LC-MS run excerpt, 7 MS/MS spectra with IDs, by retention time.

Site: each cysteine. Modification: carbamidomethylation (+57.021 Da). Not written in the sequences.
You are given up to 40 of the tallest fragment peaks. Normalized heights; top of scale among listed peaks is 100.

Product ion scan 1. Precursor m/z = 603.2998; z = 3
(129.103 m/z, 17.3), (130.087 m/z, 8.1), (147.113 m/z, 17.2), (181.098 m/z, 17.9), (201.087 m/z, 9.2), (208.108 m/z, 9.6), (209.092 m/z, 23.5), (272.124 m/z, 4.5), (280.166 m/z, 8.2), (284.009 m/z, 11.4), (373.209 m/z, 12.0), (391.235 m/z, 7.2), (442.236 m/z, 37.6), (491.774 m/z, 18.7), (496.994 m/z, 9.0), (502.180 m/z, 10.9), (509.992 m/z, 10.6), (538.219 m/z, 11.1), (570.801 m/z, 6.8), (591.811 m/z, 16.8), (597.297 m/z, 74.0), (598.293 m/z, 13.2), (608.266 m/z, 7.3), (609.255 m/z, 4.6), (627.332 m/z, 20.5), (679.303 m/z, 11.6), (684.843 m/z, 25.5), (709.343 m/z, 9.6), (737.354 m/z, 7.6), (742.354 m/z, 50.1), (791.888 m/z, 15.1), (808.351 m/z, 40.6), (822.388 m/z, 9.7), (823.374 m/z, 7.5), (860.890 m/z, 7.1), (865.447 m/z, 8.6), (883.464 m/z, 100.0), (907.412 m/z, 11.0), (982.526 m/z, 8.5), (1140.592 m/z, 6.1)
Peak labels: 147.113 is y1 +K, 373.209 is y3 +PE, 883.464 is y7, 442.236 is y7²⁺, 982.526 is y8 +V, 491.774 is y8²⁺, 591.811 is y10²⁺ +AE, 627.332 is y11²⁺ +A, 684.843 is y12²⁺ +D, 742.354 is y13²⁺ +D, 791.888 is y14²⁺ +V, 129.103 is y1-H2O, 130.087 is y1-NH3, 865.447 is y7-H2O, 208.108 is b2-H2O, 209.092 is b2-NH3, 538.219 is b5-NH3, 608.266 is b6-H2O, 609.255 is b6-NH3, 679.303 is b7-H2O, 808.351 is b8-H2O, 907.412 is b9-H2O, 709.343 is b13-H2O²⁺, 822.388 is b15-H2O²⁺, 597.297 is precursor-H2O³⁺, 201.087 is int(AE), 272.124 is int(AAE), 737.354 is int(PQREPE)
Putative peptide: QPVDDAAEVPQREPEK
Posterior probability: 99%

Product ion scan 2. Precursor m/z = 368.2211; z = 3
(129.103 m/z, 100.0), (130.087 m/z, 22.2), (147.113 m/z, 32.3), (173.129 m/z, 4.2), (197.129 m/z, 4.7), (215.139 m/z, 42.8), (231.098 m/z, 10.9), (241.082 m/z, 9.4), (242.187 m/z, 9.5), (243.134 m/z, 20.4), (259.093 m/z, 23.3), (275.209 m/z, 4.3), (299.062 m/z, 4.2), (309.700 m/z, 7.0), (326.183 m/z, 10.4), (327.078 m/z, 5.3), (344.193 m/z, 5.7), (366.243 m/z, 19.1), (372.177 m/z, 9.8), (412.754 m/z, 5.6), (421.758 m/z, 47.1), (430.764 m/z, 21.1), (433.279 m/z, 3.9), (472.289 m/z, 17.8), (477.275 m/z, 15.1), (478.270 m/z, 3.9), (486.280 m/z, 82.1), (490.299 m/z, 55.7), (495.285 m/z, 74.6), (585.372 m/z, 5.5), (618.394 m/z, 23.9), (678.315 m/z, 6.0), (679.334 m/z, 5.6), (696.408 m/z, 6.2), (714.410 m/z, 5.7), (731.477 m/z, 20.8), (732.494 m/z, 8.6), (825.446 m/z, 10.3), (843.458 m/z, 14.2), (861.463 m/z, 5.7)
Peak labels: 147.113 is y1 +K, 275.209 is y2 +K, 433.279 is y4 +GT, 490.299 is y5 +G, 618.394 is y6 +K, 309.700 is y6²⁺, 731.477 is y7 +L, 366.243 is y7²⁺, 430.764 is y8²⁺ +E, 495.285 is y9²⁺ +E, 243.134 is b2 +IE, 372.177 is b3 +E, 129.103 is y1-H2O, 130.087 is y1-NH3, 472.289 is y5-H2O, 421.758 is y8-H2O²⁺, 486.280 is y9-H2O²⁺, 215.139 is a2, 231.098 is int(EE-CO), 241.082 is int(EE-H2O), 242.187 is int(LK), 259.093 is int(EE), 344.193 is int(KGGT)
Putative peptide: IEELKGGTKK
Posterior probability: 99%

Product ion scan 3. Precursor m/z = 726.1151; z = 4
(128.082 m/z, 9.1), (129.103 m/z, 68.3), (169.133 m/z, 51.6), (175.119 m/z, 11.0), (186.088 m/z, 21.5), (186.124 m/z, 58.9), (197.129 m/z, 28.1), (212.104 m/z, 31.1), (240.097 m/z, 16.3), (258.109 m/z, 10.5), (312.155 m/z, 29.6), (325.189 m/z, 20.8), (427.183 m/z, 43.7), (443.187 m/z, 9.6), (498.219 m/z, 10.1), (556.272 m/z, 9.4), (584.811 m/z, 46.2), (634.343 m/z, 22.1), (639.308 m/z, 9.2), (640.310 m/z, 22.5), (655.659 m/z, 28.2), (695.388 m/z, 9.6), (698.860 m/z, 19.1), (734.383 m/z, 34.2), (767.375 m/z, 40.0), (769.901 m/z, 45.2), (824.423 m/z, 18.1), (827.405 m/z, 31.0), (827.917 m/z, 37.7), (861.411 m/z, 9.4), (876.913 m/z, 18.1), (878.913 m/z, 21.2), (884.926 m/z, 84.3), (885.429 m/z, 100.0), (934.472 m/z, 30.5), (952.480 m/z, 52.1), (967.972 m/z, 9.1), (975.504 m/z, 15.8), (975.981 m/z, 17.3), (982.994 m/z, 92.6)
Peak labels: 175.119 is y1 +R, 584.811 is y9²⁺, 634.343 is y10²⁺ +V, 698.860 is y11²⁺ +E, 734.383 is y12²⁺ +A, 769.901 is y13²⁺ +A, 827.405 is y14²⁺ +D, 884.926 is y15²⁺ +D, 934.472 is y16²⁺ +V, 982.994 is y17²⁺ +P, 655.659 is y17³⁺, 258.109 is int(DAA), 312.155 is int(PVD), 325.189 is int(PNI), 427.183 is int(PVDD), 443.187 is int(GQEQ), 498.219 is int(PVDDA), 639.308 is int(PNIGQE), 885.429 is y15²⁺ M+1
Putative peptide: [+42.0106]-KPNIGQEQPVDDAAEVPQREPEKER
Posterior probability: 90%

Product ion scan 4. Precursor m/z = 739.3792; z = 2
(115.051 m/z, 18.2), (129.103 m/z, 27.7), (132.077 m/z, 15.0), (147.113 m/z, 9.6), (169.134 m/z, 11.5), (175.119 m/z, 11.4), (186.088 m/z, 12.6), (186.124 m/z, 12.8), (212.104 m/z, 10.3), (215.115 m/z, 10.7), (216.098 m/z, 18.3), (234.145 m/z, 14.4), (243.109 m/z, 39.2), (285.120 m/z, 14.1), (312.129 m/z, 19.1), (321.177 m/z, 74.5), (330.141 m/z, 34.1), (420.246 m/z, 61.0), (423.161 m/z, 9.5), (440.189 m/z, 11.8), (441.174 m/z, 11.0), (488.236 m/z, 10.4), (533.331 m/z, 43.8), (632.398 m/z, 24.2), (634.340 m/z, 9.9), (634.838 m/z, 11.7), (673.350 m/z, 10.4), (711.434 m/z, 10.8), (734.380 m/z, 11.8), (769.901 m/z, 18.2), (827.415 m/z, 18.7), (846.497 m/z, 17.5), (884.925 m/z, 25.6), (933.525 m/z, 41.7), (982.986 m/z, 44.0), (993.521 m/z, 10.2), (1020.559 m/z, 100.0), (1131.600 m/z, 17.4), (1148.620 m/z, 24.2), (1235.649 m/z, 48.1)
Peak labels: 147.113 is y1 +K, 234.145 is y2 +S, 321.177 is y3 +S, 420.246 is y4 +V, 533.331 is y5 +I, 632.398 is y6 +V, 846.497 is y8 +DV, 933.525 is y9 +S, 1020.559 is y10 +S, 1148.620 is y11 +Q, 1235.649 is y12 +S, 115.051 is b2 +GG, 243.109 is b3 +Q, 330.141 is b4 +S, 129.103 is y1-H2O, 1131.600 is y11-NH3, 673.350 is y13-H2O²⁺, 312.129 is b4-H2O, 440.189 is b5-H2O, 441.174 is b5-NH3, 215.115 is a3, 186.088 is int(GQ), 216.098 is int(QS)
Putative peptide: GGQSQSSDVVIVSSK
Posterior probability: 99%

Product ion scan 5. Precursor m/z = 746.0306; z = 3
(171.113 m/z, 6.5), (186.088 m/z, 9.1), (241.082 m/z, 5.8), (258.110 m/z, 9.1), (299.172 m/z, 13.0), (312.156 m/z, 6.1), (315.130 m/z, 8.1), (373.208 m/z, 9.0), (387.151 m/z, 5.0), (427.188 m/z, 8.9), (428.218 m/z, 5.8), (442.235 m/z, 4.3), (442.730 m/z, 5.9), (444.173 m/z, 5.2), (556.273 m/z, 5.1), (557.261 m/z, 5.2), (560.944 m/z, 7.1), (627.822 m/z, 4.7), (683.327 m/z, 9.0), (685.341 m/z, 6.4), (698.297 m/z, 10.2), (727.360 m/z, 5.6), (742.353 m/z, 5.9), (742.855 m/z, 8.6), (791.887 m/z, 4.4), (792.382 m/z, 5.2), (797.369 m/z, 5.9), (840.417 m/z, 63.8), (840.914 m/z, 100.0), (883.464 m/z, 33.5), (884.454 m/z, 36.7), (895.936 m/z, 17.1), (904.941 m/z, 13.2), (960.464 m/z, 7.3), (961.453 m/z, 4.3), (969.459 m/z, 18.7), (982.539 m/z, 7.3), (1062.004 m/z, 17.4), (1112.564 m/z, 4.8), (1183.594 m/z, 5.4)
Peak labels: 373.208 is y3 +PEK, 884.454 is y7, 442.730 is y7²⁺, 1112.564 is y9 +EV, 1183.594 is y10 +A, 627.822 is y11²⁺ +A, 685.341 is y12²⁺ +D, 742.855 is y13²⁺ +D, 792.382 is y14²⁺ +V, 840.914 is y15²⁺ +P, 904.941 is y16²⁺ +Q, 969.459 is y17²⁺ +E, 1062.004 is y19²⁺ +GQ, 171.113 is b2 +IG, 299.172 is b3 +Q, 428.218 is b4 +E, 556.273 is b5 +Q, 895.936 is y16-H2O²⁺, 960.464 is y17-H2O²⁺, 186.088 is int(GQ), 258.110 is int(QE), 312.156 is int(PVD), 315.130 is int(GQE), 387.151 is int(DAAE)
Putative peptide: IGQEQPVDDAAEVPQ[+0.9840]REPEK
Posterior probability: 99%

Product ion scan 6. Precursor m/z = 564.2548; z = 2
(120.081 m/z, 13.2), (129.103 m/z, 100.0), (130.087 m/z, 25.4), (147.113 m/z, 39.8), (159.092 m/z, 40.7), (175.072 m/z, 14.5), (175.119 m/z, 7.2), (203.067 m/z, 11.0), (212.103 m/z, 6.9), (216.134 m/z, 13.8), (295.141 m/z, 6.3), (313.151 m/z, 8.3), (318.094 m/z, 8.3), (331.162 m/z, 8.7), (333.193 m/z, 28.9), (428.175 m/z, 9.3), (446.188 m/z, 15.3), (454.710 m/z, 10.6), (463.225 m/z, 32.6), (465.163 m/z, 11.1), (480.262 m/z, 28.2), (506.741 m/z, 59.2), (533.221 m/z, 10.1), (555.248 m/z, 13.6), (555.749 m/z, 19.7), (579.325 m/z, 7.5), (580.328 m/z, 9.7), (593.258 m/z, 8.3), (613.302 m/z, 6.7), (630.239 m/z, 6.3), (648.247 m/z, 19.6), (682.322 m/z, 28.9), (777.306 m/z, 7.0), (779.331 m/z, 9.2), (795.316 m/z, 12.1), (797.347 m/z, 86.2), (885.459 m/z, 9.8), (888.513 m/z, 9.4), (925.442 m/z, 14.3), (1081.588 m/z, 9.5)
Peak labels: 147.113 is y1 +K, 333.193 is y2 +W, 480.262 is y3 +F, 682.322 is y5 +SD, 797.347 is y6 +D, 925.442 is y7 +K, 463.225 is y7²⁺, 506.741 is y8²⁺ +S, 203.067 is b2 +DS, 331.162 is b3 +K, 446.188 is b4 +D, 533.221 is b5 +S, 648.247 is b6 +D, 795.316 is b7 +F, 129.103 is y1-H2O, 130.087 is y1-NH3, 779.331 is y6-H2O, 454.710 is y7-NH3²⁺, 313.151 is b3-H2O, 428.175 is b4-H2O, 630.239 is b6-H2O, 777.306 is b7-H2O, 175.072 is a2, 555.248 is precursor-H2O²⁺, 216.134 is int(SK), 318.094 is int(DSD), 465.163 is int(DSDF), 120.081 is imm(F), 159.092 is imm(W)
Putative peptide: DSKDSDFWK
Posterior probability: 99%

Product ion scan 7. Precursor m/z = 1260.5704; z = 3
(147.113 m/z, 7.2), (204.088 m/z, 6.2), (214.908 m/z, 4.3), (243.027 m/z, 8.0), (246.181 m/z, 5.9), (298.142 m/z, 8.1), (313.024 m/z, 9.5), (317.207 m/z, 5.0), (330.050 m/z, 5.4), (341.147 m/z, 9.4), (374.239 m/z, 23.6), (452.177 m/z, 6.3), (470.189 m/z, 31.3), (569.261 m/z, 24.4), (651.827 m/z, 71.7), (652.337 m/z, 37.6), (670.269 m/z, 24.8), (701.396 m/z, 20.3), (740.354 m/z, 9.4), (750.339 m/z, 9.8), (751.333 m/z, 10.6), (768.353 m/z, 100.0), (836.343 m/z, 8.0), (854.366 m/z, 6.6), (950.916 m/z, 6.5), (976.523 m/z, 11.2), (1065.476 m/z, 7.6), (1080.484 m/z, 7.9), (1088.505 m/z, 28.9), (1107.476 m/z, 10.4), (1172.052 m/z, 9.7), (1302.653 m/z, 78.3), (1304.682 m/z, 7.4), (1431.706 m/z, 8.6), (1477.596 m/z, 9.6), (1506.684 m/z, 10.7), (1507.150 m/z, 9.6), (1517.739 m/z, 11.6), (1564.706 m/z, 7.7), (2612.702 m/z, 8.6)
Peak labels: 147.113 is y1 +K, 246.181 is y2 +V, 374.239 is y3 +Q, 701.396 is y6 +NNV, 976.523 is y8 +FQ, 1302.653 is y11 +PND, 651.827 is y11²⁺, 1517.739 is y14 +SGA, 1172.052 is y23²⁺, 1506.684 is y29²⁺, 768.353 is b8, 1065.476 is b11 +PAE, 750.339 is b8-H2O, 751.333 is b8-NH3, 740.354 is a8, 298.142 is int(PAE), 341.147 is int(QDP), 470.189 is int(EQDP), 569.261 is int(PGGEEV), 670.269 is int(PAEEQD)
Putative peptide: QAPGGEEVPAEEQDPSPEAADSASGAPNDFQNNVQVK
Posterior probability: 90%

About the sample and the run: The material is from Homo sapiens. Fragment ions were generated by HCD.